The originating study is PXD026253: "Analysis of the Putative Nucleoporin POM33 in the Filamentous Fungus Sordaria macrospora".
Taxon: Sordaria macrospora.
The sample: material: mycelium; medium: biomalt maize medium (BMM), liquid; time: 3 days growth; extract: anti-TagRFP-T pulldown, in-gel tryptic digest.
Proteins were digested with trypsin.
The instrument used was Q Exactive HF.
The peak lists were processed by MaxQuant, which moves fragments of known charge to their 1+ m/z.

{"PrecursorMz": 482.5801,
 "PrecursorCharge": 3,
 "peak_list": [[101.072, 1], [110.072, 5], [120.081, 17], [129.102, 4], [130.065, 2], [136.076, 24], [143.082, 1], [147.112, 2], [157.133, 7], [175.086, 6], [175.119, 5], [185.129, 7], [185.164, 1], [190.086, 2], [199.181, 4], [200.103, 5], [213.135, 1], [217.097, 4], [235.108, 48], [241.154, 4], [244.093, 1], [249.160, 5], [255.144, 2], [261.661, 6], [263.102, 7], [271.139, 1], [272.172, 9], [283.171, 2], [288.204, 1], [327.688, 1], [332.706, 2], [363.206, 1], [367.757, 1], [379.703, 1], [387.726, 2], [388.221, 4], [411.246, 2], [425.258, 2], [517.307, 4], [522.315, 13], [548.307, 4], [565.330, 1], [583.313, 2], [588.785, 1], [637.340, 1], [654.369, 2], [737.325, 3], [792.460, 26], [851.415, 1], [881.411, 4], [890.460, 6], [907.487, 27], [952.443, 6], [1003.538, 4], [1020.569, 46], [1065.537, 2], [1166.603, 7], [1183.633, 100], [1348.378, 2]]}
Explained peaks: 1183.633: y9, 235.108: a2, 1020.569: y8, 907.487: y7, 792.460: y6, 136.076: Imm-Y, 120.081: Imm-F, 272.172: y2, 1166.603: y9-NH3, 263.102: b2, 890.460: y7-NH3, 175.119: y1, 110.072: Imm-H, 548.307: y4-NH3, 881.411: b7, 388.221: y6-NH3^2, 1003.538: y8-NH3, 411.246: y3-NH3, 283.171: y4^2, 583.313: y9-H2O^2, 255.144: y2-NH3, 332.706: y5^2, 244.093: int. DQ, 101.072: Imm-Q, 565.330: y4
Peptide: DFYLDQVHRPR (confident)
Modifications: none; Theoretical neutral mass: 1444.7211 Da; Precursor error: -1.8 ppm; Share of listed intensity explained: 77%; Cleavages seen: 8 of 10; Taxon: Sordaria macrospora